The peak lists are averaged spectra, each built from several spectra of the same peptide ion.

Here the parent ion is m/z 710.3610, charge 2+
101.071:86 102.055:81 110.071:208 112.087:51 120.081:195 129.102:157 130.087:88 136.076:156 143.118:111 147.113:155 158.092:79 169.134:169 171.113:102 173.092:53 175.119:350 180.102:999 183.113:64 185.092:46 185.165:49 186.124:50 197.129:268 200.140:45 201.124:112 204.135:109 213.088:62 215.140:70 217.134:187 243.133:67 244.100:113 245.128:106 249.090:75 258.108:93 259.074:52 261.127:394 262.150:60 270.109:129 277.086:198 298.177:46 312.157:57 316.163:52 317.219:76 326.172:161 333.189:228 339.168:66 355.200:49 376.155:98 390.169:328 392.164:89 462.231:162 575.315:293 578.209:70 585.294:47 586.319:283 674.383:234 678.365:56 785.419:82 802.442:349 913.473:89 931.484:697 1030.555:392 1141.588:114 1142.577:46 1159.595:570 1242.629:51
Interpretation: LM[Oxidation]EVEQVLESAR 99%
Formula: C59H102N16O22S | Calculated mass: 1418.7075 Da | Share of listed intensity explained: 58% | Species: Escherichia coli
Assigned peaks:
101.07 → imm Q
102.06 → imm E
112.09 → imm R-NH3
158.09 → y_1-NH3
175.12 → y_1
197.13 → b_2-CH4SO
215.14 → LE-CO internal
243.13 → LE internal
249.09 → M[Oxidation]E-CO internal
258.11 → EQ internal
259.07 → M[Oxidation]E-H2O internal
261.13 → b_2
277.09 → M[Oxidation]E internal
316.16 → y_3-NH3
326.17 → b_3-CH4SO
333.19 → y_3
376.16 → M[Oxidation]EV internal
390.17 → b_3
462.23 → y_4
575.32 → y_5
674.38 → y_6
678.37 → precursor-CH4SO 2+
785.42 → y_7-NH3
802.44 → y_7
913.47 → y_8-H2O
931.48 → y_8
1030.56 → y_9
1141.59 → y_10-H2O
1142.58 → y_10-NH3
1159.60 → y_10
1242.63 → y_11-CH4SO

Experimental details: Sample organism: Escherichia coli. Fragmentation method: HCD.